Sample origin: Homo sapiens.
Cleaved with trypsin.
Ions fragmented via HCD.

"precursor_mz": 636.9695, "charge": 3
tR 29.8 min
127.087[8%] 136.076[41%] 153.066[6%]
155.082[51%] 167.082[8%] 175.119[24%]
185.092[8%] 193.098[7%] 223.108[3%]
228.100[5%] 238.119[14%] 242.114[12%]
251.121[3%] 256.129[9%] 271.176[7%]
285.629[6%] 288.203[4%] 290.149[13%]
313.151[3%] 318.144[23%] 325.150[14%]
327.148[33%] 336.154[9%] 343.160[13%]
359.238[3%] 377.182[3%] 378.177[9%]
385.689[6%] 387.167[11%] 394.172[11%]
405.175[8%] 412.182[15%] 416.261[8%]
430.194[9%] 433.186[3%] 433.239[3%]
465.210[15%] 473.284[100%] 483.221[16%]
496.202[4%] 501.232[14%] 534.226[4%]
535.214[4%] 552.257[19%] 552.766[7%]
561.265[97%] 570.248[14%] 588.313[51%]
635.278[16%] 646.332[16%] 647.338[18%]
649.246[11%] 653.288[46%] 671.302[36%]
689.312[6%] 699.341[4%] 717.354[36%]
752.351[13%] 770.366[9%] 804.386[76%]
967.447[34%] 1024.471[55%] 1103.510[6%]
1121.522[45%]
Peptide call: PSASSASTVPGYSEDGGALR (confidence 99%)
Mods: none | Elemental formula: C79H125N23O32 | Source protein: WD repeat domain phosphoinositide-interacting protein 1 (WIPI1, Q5MNZ9) | Organism: Homo sapiens | Precursor neutral mass: 1907.887 Da | Residues whose order the peaks leave open: P1-S2, S7-T8
Peak assignments: 127.087 (internal PG-CO), 136.076 (imm(Y)), 155.082 (internal PG), 167.082 (b2-H2O), 175.119 (y1), 185.092 (b2), 238.119 (b3-H2O), 256.129 (b3), 271.176 (y2-NH3), 288.203 (y2), 318.144 (internal PGY), 325.150 (b4-H2O), 343.160 (b4), 359.238 (y3), 405.175 (internal PGYS), 412.182 (b5-H2O), 416.261 (y4), 430.194 (b5), 473.284 (y5), 483.221 (b6-H2O), 501.232 (b6), 552.257 (y11-H2O++), 561.265 (y11++), 570.248 (b7-H2O), 588.313 (y6), 649.246 (internal PGYSED), 671.302 (b8-H2O), 689.312 (b8), 699.341 (y7-H2O), 717.354 (y7), 770.366 (b9-H2O), 804.386 (y8), 967.447 (y9), 1024.471 (y10), 1103.510 (y11-H2O), 1121.522 (y11)